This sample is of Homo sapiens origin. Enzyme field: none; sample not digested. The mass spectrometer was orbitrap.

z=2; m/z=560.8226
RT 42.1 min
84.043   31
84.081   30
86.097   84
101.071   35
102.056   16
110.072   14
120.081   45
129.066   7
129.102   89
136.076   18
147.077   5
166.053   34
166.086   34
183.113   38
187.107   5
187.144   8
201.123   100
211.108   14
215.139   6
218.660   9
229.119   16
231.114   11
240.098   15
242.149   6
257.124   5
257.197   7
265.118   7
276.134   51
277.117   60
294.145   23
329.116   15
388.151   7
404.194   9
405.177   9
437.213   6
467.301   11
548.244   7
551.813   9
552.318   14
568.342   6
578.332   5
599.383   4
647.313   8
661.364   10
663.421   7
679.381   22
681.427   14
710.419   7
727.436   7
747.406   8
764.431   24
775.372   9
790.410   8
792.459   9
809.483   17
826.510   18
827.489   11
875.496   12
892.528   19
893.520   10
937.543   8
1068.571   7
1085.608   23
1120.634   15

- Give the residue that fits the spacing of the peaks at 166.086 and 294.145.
  A difference of 128.059 is observed; it matches glutamine (Q), residue mass 128.059.

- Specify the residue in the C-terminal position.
  F, phenylalanine.

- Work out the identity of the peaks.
  - y1 +F, 166.086
- y2 +Q, 294.145
- y6, 764.431
- y7 +K, 892.528
- b2 +EV, 229.119
- y2-H2O, 276.134
- y2-NH3, 277.117
- y3-H2O, 404.194
- y3-NH3, 405.177
- y6-NH3, 747.406
- y7-NH3, 875.496
- b2-H2O, 211.108
- b4-H2O, 467.301
- b5-H2O, 568.342
- b6-H2O, 681.427
- b7-H2O, 809.483
- b8-H2O, 937.543
- a1, 102.056
- a2, 201.123
- precursor-H2O 2+, 551.813
- precursor, 1120.634
- internal TL-CO, 187.144
- internal TL, 215.139
- internal LQ, 242.149
- internal QQ, 257.124
- internal KK, 257.197
- Imm-E-H2O, 84.043
- Imm-K-NH3, 84.081
- Imm-L/I, 86.097
- Imm-Q, 101.071
- Imm-F, 120.081

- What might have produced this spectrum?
  EVKKTLQQF
Match confidence: near certain

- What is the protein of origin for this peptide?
  Ethylmalonyl-CoA decarboxylase (ECHDC1, Q9NTX5), residues 42 to 50.

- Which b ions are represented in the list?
  b2.